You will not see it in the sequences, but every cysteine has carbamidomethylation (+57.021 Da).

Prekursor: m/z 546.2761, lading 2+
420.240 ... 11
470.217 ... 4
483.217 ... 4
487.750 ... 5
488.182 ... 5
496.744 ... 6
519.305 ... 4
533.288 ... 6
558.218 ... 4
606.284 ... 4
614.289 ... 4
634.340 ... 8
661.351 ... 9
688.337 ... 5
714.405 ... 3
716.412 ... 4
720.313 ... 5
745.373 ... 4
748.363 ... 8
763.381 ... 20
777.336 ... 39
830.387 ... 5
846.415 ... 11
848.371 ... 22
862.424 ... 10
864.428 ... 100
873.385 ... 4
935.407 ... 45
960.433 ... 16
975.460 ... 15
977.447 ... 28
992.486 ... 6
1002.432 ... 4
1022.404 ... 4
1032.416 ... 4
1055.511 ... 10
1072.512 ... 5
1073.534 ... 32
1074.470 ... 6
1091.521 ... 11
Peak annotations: y4 = 420.240, y5 = 519.305, y6 = 634.340, y7 = 763.381, y8 = 864.428, y9 = 992.486, y9++ = 496.744, y7-H2O = 745.373, y8-H2O = 846.415, y9-NH3 = 975.460, y9-H2O++ = 487.750
Matches:
1) VQTEDVTATK [0.99]
Modified residues: none | Elemental formula: C45H78N12O19 | Calculated mass: 1090.5506 Da | Mass error: -11.9 ppm | Protein's organism: Periconia digitata
Likely interfering peptide: ASSAGWEEEK/2 at m/z 547.24, with y5 = 720.313, y6 = 777.336, y7 = 848.371, y8 = 935.407

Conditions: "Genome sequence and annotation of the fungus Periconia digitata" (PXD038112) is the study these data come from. Sample species: Periconia digitata. Recorded for this sample: strain: Y3 (CNCM I-4278); material: mycelium. The proteins were cleaved with trypsin. Spectra from timsTOF Pro.